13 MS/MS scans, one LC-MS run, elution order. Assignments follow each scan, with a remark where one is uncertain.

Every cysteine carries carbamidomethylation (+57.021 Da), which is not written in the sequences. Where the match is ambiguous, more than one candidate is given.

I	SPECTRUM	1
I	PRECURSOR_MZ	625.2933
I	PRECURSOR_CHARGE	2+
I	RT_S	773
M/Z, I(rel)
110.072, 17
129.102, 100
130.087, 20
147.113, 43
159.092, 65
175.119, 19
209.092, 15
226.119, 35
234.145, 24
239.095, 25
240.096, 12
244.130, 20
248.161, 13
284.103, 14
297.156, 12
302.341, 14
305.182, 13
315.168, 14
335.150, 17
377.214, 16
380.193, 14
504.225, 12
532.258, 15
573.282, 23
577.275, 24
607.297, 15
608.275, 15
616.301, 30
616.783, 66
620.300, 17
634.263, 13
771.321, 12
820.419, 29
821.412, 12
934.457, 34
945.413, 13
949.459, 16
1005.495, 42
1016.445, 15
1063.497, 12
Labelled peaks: y1-18 129.102; precursor-17^2 616.783; W immonium 159.092; y1 147.113; y7 820.419; y2 234.145; y1-17 130.087; y8 949.459; b8 1016.445; y9^2 532.258; b2-17 284.103; y3 305.182; b7 945.413; y9 1063.497
Call: WNETREEASK (prob. 99%)
Calculated monoisotopic mass: 1248.5735 Da
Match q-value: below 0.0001
Residues whose order the peaks leave open: T4-E7

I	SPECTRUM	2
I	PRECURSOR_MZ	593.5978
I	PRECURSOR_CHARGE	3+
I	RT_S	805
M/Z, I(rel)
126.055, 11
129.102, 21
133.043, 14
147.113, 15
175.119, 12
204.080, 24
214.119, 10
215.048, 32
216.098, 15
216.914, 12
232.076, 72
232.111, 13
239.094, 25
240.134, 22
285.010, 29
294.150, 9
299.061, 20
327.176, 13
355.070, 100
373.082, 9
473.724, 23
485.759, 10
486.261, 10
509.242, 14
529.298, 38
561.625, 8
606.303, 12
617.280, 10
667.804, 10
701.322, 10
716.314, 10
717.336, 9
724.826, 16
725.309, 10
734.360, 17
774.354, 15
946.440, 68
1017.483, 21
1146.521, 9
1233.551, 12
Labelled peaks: b2 232.076; y8 946.440; a2 204.080; y8^2 473.724; y1-18 129.102; y9 1017.483; y6 734.360; y13^2 724.826; y1 147.113; int(NT) 216.098; y14^2 774.354; C(cam) immonium 133.043; y9^2 509.242; y11 1233.551; y5 606.303; y12^2 667.804; y11^2 617.280; y13-17^2 716.314; int(VN) 214.119; y10 1146.521; y6-17 717.336
Call: ACVNTSEAPDQGNCKK (prob. 99%)
Calculated monoisotopic mass: 1777.7723 Da
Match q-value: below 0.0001
Residues whose order the peaks leave open: A1-C2, P9-D10, G12-K15

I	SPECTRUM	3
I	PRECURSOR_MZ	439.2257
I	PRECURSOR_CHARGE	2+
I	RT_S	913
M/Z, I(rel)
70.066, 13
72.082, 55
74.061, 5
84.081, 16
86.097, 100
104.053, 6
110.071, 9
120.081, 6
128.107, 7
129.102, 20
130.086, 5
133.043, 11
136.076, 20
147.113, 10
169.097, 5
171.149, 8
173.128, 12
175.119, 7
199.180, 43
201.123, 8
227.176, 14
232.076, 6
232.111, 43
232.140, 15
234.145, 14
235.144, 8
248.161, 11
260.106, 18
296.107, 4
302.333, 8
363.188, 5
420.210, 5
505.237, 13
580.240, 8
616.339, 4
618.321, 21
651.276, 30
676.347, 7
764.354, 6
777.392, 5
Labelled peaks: L/I immonium 86.097; a2 199.180; y6 651.276; y1-18 129.102; K-17 immonium 84.081; b2 227.176; y2 234.145; C(cam) immonium 133.043; y1 147.113; y5 580.240; y4 420.210; y1-17 130.086
Call: LLACADSK (prob. 99%)
Calculated monoisotopic mass: 876.4375 Da
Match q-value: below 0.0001
Protein match: Heat repeat family protein / Ser/Thr phosphatase 2A/ 65kDa reg sub A (QR46_4355, A0A132NNK2)
Residues whose order the peaks leave open: A5-D6

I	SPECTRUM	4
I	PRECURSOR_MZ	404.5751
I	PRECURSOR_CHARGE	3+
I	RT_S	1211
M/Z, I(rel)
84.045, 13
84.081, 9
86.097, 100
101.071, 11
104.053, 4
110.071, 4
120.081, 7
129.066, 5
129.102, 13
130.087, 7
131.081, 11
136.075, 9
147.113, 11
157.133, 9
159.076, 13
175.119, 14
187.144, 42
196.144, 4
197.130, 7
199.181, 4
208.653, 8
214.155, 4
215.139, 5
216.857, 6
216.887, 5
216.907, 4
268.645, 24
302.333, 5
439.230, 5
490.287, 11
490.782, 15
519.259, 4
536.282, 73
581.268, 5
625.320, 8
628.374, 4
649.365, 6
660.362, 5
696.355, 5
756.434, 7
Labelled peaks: L/I immonium 86.097; a2 187.144; y8-17^2 490.782; y1-18 129.102; E-18 immonium 84.045; y1 147.113; Q immonium 101.071; y8-18^2 490.287; K-17 immonium 84.081; b2-18 197.130; y1-17 130.087; y6 756.434; b6-17 696.355; b2 215.139; y5 628.374
Call: TIQIQERPVK (prob. 90%)
Calculated monoisotopic mass: 1210.7034 Da
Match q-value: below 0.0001
Protein match: Flagella associated protein (QR46_4140, A0A132NPD3)
Residues whose order the peaks leave open: T1-I2, Q3-I4, E6-V9

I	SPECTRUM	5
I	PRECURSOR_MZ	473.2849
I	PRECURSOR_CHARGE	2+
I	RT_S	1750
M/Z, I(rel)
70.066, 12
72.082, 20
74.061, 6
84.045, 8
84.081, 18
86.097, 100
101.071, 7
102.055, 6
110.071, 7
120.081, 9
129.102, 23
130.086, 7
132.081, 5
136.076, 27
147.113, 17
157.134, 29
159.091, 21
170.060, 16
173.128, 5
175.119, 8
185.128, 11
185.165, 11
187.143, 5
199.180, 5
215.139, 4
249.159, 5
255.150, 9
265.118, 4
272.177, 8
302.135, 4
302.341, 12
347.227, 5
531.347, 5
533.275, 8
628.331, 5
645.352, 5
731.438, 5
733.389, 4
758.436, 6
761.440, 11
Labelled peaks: L/I immonium 86.097; a2 157.134; y1-18 129.102; K-17 immonium 84.081; y1 147.113; b2 185.128; y7 761.440; E-18 immonium 84.045; y1-17 130.086; E immonium 102.055; T immonium 74.061; y5 531.347; y3 347.227; int(TEA) 302.135
Call: ALTEAILSK (prob. 99%)
Calculated monoisotopic mass: 944.5542 Da
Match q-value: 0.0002
Residues whose order the peaks leave open: A1-L2, T3-E4, A5-I6, L7-S8

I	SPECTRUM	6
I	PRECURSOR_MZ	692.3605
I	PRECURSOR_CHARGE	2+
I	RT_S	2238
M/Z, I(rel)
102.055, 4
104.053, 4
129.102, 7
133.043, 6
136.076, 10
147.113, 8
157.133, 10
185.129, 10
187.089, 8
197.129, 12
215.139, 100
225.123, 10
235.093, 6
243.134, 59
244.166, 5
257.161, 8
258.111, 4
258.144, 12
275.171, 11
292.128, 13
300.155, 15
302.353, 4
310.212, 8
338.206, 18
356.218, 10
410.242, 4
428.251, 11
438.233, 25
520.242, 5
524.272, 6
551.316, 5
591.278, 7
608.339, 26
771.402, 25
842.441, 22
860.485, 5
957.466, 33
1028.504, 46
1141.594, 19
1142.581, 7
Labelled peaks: a2 215.139; b2 243.134; y9 1028.504; y8 957.466; y5 608.339; y6 771.402; y3 438.233; y7 842.441; y10 1141.594; b3-18 338.206; int(IAD) 300.155; int(YQ) 292.128; y2-17 258.144; y2 275.171; b2-18 225.123; int(IA-28) 157.133; int(IA) 185.129; b3 356.218; Y immonium 136.076; y1 147.113; y2-18 257.161; y1-18 129.102; b5-18 524.272; y4 551.316; a1 102.055
Call: EIIADAYGLYQK (prob. 99%)
Calculated monoisotopic mass: 1382.7082 Da
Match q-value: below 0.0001
Residues whose order the peaks leave open: E1-I2

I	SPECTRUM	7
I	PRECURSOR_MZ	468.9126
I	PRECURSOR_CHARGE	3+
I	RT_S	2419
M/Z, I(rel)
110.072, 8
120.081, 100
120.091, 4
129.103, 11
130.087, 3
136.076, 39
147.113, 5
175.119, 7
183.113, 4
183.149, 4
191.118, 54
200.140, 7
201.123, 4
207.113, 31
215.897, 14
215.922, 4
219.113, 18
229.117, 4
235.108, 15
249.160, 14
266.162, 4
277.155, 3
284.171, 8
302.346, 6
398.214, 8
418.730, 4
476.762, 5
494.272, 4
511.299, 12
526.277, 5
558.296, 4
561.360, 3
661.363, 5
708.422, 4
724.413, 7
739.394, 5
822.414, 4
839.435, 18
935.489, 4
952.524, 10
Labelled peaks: F immonium 120.081; a2 191.118; Y immonium 136.076; int(AY-28) 207.113; y7 839.435; b2 219.113; int(AY) 235.108; int(YL-28) 249.160; y4 511.299; y1-18 129.103; y8 952.524; H immonium 110.072; y2 284.171; y3 398.214; y6 724.413; y1 147.113; y8^2 476.762; int(LD-28) 201.123; y7-17 822.414; y9^2 558.296; y4-17 494.272; y8-17 935.489; y2-18 266.162; int(LD) 229.117; y1-17 130.087; int(YL) 277.155
Call: AFAYLDNVLNHK (prob. 99%)
Calculated monoisotopic mass: 1403.7197 Da
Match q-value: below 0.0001
Protein match: LSU ribosomal protein L22P/L17 (QR46_2412, A0A132NU24)
Residues whose order the peaks leave open: A1-F2, N7-V8

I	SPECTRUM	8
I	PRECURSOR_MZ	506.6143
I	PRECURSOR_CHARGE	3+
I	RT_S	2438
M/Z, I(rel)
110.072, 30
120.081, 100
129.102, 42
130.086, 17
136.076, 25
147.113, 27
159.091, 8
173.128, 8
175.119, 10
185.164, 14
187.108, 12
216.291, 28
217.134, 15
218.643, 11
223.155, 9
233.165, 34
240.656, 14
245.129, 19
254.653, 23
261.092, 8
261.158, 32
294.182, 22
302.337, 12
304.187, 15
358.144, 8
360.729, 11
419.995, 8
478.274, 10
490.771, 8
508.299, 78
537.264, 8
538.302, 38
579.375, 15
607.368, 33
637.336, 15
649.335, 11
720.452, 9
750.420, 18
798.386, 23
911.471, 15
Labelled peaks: F immonium 120.081; b4 508.299; y1-18 129.102; y4 538.302; b5 607.368; H immonium 110.072; y1 147.113; y6 798.386; b4^2 254.653; y2 294.182; int(IM) 245.129; y1-17 130.086; y7 911.471; b5^2 304.187; a5 579.375; y5-18 649.335; b6^2 360.729; b6 720.452; b8^2 490.771; int(MEP) 358.144; int(ME) 261.092
Call: TRLHVIMEPFFK (prob. 99%)
Calculated monoisotopic mass: 1516.8224 Da
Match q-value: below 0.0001
Residues whose order the peaks leave open: T1-H4, M7-E8, P9-F10

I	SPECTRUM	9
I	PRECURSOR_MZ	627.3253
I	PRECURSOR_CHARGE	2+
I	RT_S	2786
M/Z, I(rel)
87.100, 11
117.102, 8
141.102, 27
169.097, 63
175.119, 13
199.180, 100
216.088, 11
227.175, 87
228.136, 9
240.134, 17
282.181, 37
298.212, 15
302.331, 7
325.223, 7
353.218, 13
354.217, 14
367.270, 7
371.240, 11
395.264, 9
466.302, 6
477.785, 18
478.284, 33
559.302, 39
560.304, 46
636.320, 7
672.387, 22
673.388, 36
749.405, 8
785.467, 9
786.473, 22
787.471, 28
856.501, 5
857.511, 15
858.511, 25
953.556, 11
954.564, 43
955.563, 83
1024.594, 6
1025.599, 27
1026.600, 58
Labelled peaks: y1 175.119; b2 228.136; y5 749.405; y4 636.320
Call: VQNYLQWFR (prob. 90%)
Calculated monoisotopic mass: 1252.6353 Da
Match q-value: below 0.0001
Protein match: Protein 21.1 (QR46_3204, A0A132NS16)
Residues whose order the peaks leave open: V1-Q2, N3-Y4, Q6-F8
Likely also present: IIAPALIGMPVR, charge 2, m/z 625.88; its peaks: b2 227.175; b3 298.212; y3 371.240; b4 395.264; b5 466.302; y5 559.302; y6 672.387; y7 785.467; y9 953.556; y10 1024.594

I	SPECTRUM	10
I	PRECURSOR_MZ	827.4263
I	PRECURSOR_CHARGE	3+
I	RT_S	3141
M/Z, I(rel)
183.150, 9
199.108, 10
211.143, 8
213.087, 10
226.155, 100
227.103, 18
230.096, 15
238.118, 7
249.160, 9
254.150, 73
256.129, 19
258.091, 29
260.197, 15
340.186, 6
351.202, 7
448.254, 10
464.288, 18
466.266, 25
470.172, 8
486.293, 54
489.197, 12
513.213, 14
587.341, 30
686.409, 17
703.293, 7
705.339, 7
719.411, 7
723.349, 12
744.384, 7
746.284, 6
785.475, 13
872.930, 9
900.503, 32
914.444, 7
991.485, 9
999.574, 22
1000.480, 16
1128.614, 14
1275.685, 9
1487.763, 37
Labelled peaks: y16-18^2 872.930; a2 249.160
Call: LYTPAATGLYMTMHLVGPTSVEK (prob. 55%); else PSACLAPFPAILNQTSTKHDRR (prob. 10%)
More than one peptide fits the precursor and some of the fragments.

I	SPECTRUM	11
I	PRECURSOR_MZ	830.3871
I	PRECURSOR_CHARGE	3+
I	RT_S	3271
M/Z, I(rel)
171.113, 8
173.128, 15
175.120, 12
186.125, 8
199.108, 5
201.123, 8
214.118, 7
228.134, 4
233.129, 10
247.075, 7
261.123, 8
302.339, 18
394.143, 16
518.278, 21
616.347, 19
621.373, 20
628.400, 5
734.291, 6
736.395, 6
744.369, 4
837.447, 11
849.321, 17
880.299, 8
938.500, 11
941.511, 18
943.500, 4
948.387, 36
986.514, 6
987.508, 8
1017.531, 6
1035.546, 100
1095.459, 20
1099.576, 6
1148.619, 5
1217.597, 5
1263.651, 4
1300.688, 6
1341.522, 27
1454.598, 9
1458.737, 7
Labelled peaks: y9 1035.546; b8 948.387; b11 1341.522; y9^2 518.278; y5 621.373; b9 1095.459; b7 849.321; int(FMD) 394.143; y1 175.120; y7 837.447; y8 938.500; b12 1454.598; int(PT-28) 171.113; b2 186.125; int(MD) 247.075; y6 736.395; b6 734.291; y9-18 1017.531; int(PT) 199.108; y10 1148.619; y11 1263.651
Call: KGCDCIDVFMDIPTTDGYLLR (prob. 99%)
Calculated monoisotopic mass: 2488.1437 Da
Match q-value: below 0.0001
Protein match: Small ribosomal subunit protein eS1 (QR46_3119, A0A132NS09)
Residues whose order the peaks leave open: K1-G2, C3-I6, G17-L20

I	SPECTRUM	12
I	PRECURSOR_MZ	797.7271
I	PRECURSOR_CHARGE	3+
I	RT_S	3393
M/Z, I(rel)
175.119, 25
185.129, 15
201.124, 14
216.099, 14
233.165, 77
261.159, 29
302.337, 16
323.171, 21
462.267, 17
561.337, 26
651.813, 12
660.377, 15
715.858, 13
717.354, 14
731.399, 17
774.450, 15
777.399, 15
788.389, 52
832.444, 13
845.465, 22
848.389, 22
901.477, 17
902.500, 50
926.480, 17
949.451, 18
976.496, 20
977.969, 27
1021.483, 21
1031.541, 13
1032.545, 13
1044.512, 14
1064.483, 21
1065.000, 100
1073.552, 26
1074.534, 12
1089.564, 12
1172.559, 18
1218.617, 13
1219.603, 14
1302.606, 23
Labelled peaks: no assignments
Call: no confident match

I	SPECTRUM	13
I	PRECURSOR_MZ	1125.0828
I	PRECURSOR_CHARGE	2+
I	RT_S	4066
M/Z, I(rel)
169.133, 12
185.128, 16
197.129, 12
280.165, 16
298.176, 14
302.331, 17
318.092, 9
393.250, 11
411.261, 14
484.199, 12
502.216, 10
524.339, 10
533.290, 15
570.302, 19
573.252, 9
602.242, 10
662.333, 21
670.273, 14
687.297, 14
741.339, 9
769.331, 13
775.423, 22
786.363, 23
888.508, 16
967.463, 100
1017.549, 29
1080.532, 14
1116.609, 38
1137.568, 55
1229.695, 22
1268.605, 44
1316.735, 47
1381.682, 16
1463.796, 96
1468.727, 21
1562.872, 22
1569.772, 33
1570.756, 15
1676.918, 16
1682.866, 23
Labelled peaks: y13 1463.796; y12 1316.735; y10 1116.609; y9 1017.549; b8 786.363; y14 1562.872; y11 1229.695; y7 775.423; y6 662.333; y15 1676.918; y8 888.508; b2 185.128; y5 533.290; b7 687.297; b7-17 670.273; b8-17 769.331; b5-18 484.199; b5 502.216; int(SDD) 318.092; b6 573.252
Call: LASDDANVFSLVELLETDAVK (prob. 99%)
Calculated monoisotopic mass: 2248.1475 Da
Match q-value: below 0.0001
Residues whose order the peaks leave open: L1-A2, S3-D5, T17-K21
Likely also present: GVPVTIITSLMGIPNADFTFR, charge 2, m/z 1125.10; its peaks: y4 570.302; y8 967.463; y10 1137.568; y11 1268.605; y13 1468.727; y14 1569.772; y15 1682.866

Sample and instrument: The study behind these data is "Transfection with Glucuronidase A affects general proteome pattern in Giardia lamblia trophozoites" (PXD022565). Sample from Giardia duodenalis assemblage B. Recorded for this sample: strain: WBC6; material: trophozoites; genotype: wild type (untransfected); medium: modified TYI-S-33. Proteolysis: trypsin. The measurements used Q Exactive HF as the mass spectrometer and HCD for fragmentation.